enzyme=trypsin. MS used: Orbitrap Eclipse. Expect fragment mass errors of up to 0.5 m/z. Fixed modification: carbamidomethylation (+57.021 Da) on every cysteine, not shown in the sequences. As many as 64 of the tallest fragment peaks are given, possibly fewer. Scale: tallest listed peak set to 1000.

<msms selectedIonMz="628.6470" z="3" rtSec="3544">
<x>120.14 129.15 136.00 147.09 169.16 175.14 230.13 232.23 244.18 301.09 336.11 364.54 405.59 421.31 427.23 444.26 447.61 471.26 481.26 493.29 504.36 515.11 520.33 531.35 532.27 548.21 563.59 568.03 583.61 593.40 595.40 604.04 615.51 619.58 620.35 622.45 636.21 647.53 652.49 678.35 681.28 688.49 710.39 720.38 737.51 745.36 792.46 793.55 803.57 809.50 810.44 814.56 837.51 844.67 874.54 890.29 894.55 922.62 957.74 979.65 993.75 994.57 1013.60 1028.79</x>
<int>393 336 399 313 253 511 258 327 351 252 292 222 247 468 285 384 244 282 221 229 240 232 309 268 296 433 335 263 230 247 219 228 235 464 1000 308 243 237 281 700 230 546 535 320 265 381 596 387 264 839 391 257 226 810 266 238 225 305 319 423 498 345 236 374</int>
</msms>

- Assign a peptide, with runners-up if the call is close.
  LSGHEGEVLAVNFSPDGR, 0.99

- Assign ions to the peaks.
  809.50	b8
678.35	y6
792.46	y7
710.39	b7
175.14	y1
120.14	Imm-F
810.44	b8 M+1
793.55	y7 M+1
444.26	y4
745.36	y14++
232.23	y2
922.62	b9
427.23	y4-NH3
652.49	y12++
531.35	y5
874.54	y8-NH3
230.13	a3
405.59	b8++
681.28	y13++
604.04	b12++

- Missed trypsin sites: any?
  Missed sites: 0.

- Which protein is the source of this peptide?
  U5 snRNP-specific protein (TGME49_310860, A0A125YQE6), residues 47 to 64.

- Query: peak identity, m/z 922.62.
  For m/z 922.62, the assignment is b9: the first 9 residues (LSGHEGEVL), charge 1+.

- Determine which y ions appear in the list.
  y1, y2, y4, y5, y6, y7, y12, y13 and y14.